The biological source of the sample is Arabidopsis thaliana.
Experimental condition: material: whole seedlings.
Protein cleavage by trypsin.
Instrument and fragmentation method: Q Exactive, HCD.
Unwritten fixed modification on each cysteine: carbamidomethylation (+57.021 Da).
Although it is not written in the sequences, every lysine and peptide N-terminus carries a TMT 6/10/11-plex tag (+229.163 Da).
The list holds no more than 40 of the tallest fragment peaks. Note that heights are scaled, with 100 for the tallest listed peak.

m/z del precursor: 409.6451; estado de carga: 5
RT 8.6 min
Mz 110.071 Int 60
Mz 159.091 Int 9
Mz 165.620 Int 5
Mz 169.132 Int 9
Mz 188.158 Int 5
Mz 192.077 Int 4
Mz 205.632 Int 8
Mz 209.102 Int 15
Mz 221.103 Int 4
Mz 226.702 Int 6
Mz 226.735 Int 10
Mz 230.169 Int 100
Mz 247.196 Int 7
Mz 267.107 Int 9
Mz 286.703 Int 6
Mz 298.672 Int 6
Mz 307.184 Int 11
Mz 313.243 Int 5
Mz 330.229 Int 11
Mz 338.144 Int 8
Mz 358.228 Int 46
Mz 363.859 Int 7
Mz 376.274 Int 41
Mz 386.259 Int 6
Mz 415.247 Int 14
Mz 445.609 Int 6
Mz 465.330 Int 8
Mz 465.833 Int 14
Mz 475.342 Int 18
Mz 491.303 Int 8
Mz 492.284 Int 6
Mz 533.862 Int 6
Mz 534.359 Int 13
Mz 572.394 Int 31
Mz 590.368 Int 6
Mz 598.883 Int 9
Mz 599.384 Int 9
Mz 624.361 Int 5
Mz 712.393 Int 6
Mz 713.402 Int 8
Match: QPWAHEHKPVK
Chance of being right: 99%
Modified residues: only the fixed ones; Elemental formula: C87[13C]12H153N22[15N]3O21; Monoisotopic mass: 2043.1986 Da; Matched intensity: 67%; Cleavages seen: 7 of 10; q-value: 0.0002; Order not fixed by the main ion series: P2-A4, H5-E6
Fragment matches: 110.071 immonium H | 159.091 immonium W | 209.102 internal AH | 230.169 whole tag | 267.107 internal HE | 286.703 y3^2+ | 330.229 a1 | 338.144 internal AHE | 358.228 b1 | 376.274 y1 | 465.330 y4^2+ | 475.342 y2 | 533.862 y5^2+ | 572.394 y3 | 624.361 internal EHK | 712.393 b4